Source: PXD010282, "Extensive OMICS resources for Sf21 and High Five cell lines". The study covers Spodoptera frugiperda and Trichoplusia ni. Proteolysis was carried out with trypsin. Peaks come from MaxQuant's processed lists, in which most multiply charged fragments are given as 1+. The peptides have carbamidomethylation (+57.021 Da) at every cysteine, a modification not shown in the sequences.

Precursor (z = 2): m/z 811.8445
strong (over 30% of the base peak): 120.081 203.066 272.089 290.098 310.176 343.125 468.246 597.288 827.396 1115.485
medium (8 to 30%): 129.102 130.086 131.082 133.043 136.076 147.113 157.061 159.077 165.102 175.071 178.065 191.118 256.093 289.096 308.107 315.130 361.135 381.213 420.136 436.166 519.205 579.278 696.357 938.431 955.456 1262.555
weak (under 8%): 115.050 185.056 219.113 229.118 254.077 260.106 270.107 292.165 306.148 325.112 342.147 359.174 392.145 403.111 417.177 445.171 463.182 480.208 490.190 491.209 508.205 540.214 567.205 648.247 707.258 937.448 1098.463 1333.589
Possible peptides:
1) SDSAFCQMVESAYK | 99%
Mods: only the fixed ones
Theoretical neutral mass: 1621.6752 Da
Intensity explained: 86%
Bonds covered: 12 of 13
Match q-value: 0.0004
Protein match: Nuclear valosin-containing protein-like (LOC118267430, A0A2H1WAY0)
Position in protein: 53-66
Protein's organism: Spodoptera frugiperda
Measured neutral mass: 1621.674 Da
Residues the ladder does not order: S1-D2
Peak annotations:
  120.081 imm(F)
  129.102 y1-H2O
  130.086 y1-NH3
  131.082 internal SA-CO
  133.043 imm(C(cam))
  136.076 imm(Y)
  147.113 y1
  159.077 internal SA
  175.071 a2
  185.056 b2-H2O
  191.118 internal AF-CO
  203.066 b2
  219.113 internal AF
  229.118 internal VE
  260.106 internal QM
  272.089 b3-H2O
  289.096 internal CQ
  290.098 b3
  292.165 y2-H2O
  308.107 internal FC
  310.176 y2
  343.125 b4-H2O
  359.174 internal QMV
  361.135 b4
  381.213 y3
  420.136 internal CQM
  436.166 internal FCQ
  468.246 y4
  480.208 a5
  490.190 b5-H2O
  508.205 b5
  519.205 internal CQMV
  567.205 internal FCQM
  579.278 y5-H2O
  597.288 y5
  696.357 y6
  827.396 y7
  937.448 y8-H2O
  938.431 y8-NH3
  955.456 y8
  1098.463 y9-NH3
  1115.485 y9
  1262.555 y10
  1333.589 y11